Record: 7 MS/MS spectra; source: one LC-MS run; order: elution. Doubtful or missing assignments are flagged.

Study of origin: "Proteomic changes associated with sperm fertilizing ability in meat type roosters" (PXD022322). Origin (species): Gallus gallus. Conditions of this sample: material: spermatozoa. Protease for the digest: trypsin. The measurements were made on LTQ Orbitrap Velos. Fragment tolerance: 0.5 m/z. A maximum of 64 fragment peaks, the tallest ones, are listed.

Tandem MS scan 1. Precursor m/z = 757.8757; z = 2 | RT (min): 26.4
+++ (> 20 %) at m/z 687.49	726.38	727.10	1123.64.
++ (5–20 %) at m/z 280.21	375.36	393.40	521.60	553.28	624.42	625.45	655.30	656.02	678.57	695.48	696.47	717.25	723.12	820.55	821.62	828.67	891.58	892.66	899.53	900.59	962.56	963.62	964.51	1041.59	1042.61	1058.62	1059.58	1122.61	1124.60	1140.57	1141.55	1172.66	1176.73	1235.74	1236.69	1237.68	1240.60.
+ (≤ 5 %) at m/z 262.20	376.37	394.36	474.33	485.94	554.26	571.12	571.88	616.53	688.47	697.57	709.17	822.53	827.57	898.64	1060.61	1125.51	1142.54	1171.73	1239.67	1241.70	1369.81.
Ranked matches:
1. AAHLC(cam)AAGM(ox)AAVVEK - 99%
Modifications: carbamidomethylation on C5 and oxidation on M9 | Precursor mass error: -0.8 ppm | Protein's organism: Gallus gallus | Observed mass: 1513.737 Da
Marked peaks: b12-NH3 1123.64, y11 1122.61, y8 820.55, b7 695.48, b3 280.21, b12-NH3 isotope 1124.60, y9 891.58, y10 962.56, y3 or b4-H2O 375.36, b6 624.42, b12 1140.57, y12 1235.74, b5 553.28, b11 1041.59, b9 899.53, b4 393.40, b13 1239.67, y4 474.33, y6 616.53, b3-H2O 262.20

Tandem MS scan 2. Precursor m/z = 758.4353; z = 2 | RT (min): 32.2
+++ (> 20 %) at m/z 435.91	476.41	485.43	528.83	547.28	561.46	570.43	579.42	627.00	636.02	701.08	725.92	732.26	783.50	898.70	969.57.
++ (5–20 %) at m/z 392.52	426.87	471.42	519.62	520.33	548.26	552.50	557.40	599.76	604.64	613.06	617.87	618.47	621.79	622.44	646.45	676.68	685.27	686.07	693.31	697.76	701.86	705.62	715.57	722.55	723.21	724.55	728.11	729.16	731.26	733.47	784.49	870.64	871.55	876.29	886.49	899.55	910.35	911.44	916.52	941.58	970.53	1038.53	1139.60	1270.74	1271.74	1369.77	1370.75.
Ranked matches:
1. NLYRVHSVSTLVK - 99%
Modifications: none | Precursor mass error: -0.6 ppm | Protein's organism: Gallus gallus | Observed mass: 1514.856 Da
Marked peaks: y9++ or b8++ 485.43, b11++ or y11-H2O++ 636.02, y9-H2O++ or b8-H2O++ 476.41, y9 969.57, y5 or b4 547.28, b6 783.50, b9++ 528.83, y8++ or b7++ 435.91, b5 or y6 646.45, b11 1270.74, y8 870.64, b12 1369.77, a8 941.58, y7 733.47, y9 isotope 970.53, b12 isotope 1370.75, b6 isotope 784.49, a5 618.47, b10-H2O 1139.60, y8 isotope 871.55, b9-H2O 1038.53

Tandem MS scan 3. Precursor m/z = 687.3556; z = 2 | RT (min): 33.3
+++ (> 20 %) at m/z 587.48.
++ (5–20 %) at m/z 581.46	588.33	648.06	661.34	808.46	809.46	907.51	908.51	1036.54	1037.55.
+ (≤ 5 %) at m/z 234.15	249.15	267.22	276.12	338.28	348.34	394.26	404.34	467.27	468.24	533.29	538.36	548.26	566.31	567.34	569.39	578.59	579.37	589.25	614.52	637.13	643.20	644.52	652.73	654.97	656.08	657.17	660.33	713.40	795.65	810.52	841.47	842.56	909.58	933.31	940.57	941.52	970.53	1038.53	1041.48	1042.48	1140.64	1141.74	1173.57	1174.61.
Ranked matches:
1. TVHEVFQEAVSK - 99%
Modifications: none | Precursor mass error: -1.5 ppm | Protein's organism: Gallus gallus | Observed mass: 1372.697 Da
Marked peaks: y10++ 587.48, y7 808.46, y8 907.51, y9 1036.54, y9 isotope 1037.55, y8 isotope 908.51, y7 isotope 809.46, y6 661.34, b4 467.27, b5 566.31, b3 338.28, b10 1140.64, y10 1173.57, b9 1041.48, b7 841.47, b6 713.40, b9 isotope 1042.48, b10 isotope 1141.74, y10 isotope 1174.61, b8 970.53, b5 isotope 567.34, b7 isotope 842.56, b4 isotope 468.24

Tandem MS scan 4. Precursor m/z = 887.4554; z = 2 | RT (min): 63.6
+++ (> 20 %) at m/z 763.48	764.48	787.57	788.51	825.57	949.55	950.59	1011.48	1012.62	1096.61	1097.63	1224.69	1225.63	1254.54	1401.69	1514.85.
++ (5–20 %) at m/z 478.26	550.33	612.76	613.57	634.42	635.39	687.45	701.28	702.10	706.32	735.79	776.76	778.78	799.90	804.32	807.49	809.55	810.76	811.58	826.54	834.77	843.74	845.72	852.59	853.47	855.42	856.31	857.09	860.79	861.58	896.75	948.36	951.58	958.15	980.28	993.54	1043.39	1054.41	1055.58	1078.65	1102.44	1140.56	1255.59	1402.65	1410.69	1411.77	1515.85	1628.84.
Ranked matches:
1. SIYGEKFADENFILK - 99%
Modifications: none | Precursor mass error: -1.3 ppm | Observed mass: 1772.896 Da
Marked peaks: y9 1096.61, y13++ 787.57, y8 949.55, b9 1011.48, y6 763.48, y9 isotope 1097.63, y10 1224.69, b7 825.57, y8 isotope 950.59, b12 1401.69, b9 isotope 1012.62, y6 isotope 764.48, y10 isotope 1225.63, b11 1254.54, b13 1514.85, y5 634.42, b7-H2O 807.49, y12 1410.69, b11 isotope 1255.59, b7 isotope 826.54, b9-H2O 993.54, b12 isotope 1402.65, b5 550.33, b10 1140.56, b13 isotope 1515.85

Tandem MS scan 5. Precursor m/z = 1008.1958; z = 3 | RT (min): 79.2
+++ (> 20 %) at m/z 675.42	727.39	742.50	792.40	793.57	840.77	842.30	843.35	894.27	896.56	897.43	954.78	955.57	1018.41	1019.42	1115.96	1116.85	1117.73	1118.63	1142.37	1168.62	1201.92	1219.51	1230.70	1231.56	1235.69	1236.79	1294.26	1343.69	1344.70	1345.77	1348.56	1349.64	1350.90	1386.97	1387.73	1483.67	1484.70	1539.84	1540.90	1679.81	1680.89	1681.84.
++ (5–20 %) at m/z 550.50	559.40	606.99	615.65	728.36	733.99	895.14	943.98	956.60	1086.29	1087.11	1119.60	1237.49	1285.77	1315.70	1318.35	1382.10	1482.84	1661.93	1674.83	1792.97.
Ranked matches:
1. SHTPALAAPGSPM(ox)LTYGTPLASKASPELLK - 60%
2. HIADLAGNPEVILPVPAFNVINGGSHAGNK with an M+1 precursor - 20%
3. something else - 20%
The fragments do not clearly separate these candidates.
Observed mass: 3021.566 Da
Marked peaks (best match): y12-NH3 1236.79, y12-H2O 1235.69, y16+++ 559.40, b28++ 1382.10

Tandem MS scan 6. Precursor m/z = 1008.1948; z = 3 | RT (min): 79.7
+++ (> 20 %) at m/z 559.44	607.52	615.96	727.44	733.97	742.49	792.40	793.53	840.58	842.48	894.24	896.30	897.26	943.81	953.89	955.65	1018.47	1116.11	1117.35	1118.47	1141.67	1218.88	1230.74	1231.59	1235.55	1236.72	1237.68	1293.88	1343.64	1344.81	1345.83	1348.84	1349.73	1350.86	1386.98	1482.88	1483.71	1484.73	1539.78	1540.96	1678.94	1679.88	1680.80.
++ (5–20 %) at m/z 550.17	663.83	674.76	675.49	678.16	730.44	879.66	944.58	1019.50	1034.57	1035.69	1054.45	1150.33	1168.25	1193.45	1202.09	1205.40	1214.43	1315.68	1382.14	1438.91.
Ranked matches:
1. HIADLAGNPEVILPVPAFNVINGGSHAGNK with an M+1 precursor - 90%
Modifications: none | Observed mass: 3021.563 Da (M+1 peak)
Marked peaks: b13 1343.64, b8 792.40, y18++ 896.30, b15 1539.78, b12 1230.74, b10 1018.47, b13 isotope 1344.81, y8 727.44, y15 1482.88, b12 isotope 1231.59, y17 1678.94, b11++ 559.44, b12++ 615.96, b15 isotope 1540.96, b8 isotope 793.53, b7 678.16, b24++ 1205.40, b20++ 1034.57, a13 1315.68, b5 550.17, b10 isotope 1019.50

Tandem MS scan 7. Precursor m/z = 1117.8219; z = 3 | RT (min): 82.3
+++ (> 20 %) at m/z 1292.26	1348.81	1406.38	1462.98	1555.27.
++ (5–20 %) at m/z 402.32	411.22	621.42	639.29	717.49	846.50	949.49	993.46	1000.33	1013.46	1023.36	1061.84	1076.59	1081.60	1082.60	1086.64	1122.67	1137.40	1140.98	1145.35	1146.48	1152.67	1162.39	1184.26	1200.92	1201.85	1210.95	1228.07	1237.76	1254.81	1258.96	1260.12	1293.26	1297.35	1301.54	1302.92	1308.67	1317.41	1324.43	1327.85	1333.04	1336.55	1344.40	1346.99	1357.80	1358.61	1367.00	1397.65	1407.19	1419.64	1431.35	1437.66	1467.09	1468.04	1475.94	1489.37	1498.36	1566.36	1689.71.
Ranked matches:
1. QNNAIDIYEEYFREEEADEFEDEAPSAK - 99%
Modifications: none | Precursor mass error: +1.9 ppm | Protein's organism: Gallus gallus | Observed mass: 3350.444 Da
Marked peaks: y23++ 1406.38, y21++ 1292.26, y24++ 1462.98, y22++ 1348.81, y26++ 1555.27, y18++ 1081.60, b24++ 1475.94, y20++ 1210.95, y25++ 1498.36, y19++ 1146.48, b24-NH3++ or b24-H2O++ 1467.09, b22-H2O++ or b22-NH3++ 1367.00, y11 1237.76, y9 993.46, b23-H2O++ 1431.35, b4-NH3 411.22, y4 402.32, y13 1437.66, y8 846.50, b11-NH3 1336.55, y7 717.49, b16-H2O++ 1013.46, b6-NH3 639.29, y12 1308.67, y10 1122.67, y13-H2O 1419.64